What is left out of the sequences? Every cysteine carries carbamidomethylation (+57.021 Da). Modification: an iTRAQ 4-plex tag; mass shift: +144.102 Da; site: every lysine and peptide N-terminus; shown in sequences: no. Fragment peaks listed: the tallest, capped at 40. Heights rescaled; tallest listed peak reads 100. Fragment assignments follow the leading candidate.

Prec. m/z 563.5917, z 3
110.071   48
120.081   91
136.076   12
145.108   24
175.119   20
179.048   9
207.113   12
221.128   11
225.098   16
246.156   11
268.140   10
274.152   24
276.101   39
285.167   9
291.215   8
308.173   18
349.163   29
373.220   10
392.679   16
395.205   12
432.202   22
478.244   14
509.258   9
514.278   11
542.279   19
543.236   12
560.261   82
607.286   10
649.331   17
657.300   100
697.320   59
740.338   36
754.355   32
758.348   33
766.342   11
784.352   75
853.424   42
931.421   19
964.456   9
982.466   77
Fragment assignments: 179.048 y1 +C | 276.101 y2 +P | 432.202 y3 +R | 560.261 y4 +Q | 697.320 y5 +H | 349.163 y5^2+ | 784.352 y6 +S | 392.679 y6^2+ | 931.421 y7 +F | 308.173 b1 +Y | 395.205 b2 +S | 542.279 b3 +F | 657.300 b4 +D | 758.348 b5 +T | 543.236 y4-17 | 766.342 y6-18 | 740.338 b5-18 | 514.278 a3 | 225.098 internal-SH | 285.167 internal-QR | 509.258 internal-SHQR | 110.071 imm H | 120.081 imm F | 136.076 imm Y | 145.108 whole tag
What it could be:
* YSFDTFSHQRPC | very strong
Modifications: only the fixed ones; Measured neutral mass: 1687.753 Da; Cleavage: one end was not made by the enzyme

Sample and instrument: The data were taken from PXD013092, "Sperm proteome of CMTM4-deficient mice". The sample is from Mus musculus. The peptides result from digestion with trypsin. For these measurements the instrument was Q Exactive.